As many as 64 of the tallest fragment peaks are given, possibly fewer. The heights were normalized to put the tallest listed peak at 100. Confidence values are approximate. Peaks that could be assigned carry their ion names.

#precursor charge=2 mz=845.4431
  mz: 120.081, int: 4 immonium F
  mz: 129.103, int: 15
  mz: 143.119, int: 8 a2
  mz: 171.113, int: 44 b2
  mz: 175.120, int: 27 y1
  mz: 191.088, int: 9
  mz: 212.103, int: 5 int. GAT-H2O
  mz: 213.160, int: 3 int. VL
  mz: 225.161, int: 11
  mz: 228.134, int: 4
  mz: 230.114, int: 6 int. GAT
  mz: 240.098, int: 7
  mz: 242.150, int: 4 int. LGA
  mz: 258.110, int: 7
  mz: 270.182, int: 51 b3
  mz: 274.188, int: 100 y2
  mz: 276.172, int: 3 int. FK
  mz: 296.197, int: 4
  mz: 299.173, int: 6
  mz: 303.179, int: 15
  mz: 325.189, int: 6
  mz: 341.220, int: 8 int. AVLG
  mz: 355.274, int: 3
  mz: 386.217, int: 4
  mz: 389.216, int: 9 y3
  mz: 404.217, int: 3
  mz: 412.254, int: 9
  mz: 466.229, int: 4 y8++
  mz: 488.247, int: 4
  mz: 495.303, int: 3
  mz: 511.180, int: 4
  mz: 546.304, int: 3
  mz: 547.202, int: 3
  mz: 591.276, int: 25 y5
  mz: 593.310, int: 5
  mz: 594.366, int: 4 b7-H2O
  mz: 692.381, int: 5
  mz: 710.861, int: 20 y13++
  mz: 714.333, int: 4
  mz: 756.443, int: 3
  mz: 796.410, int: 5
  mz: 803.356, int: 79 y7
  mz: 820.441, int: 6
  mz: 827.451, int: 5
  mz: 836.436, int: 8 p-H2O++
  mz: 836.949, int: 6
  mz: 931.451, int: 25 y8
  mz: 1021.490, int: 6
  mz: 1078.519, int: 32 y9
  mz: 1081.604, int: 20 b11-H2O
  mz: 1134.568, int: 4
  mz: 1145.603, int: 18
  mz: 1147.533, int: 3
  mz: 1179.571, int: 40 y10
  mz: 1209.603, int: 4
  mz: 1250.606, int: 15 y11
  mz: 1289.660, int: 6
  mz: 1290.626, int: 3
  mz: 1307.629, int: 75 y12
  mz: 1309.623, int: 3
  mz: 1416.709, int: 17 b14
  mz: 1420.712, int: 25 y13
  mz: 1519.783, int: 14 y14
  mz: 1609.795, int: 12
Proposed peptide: VAVLGATFKPDSDDVR
Probability correct: 99%
Calculated mass: 1688.8733 Da
Explained intensity: 75%
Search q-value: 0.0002
Protein match: UDP-glucose 6-dehydrogenase (ywqF2, A0ABY3Z6M9)
Position in protein: 326-341
Measured neutral mass: 1688.872 Da
Residues the ladder does not order: V1-A2, P10-D11, S12-D13

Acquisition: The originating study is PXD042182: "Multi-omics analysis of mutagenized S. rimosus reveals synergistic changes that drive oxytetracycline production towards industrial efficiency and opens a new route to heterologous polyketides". Sample from Streptomyces rimosus subsp. rimosus. Experimental condition: material: cells. Proteins were cut into peptides with trypsin. Instrument = Q Exactive HF. Fragments with a clear isotope pattern were recalculated as singly charged ions.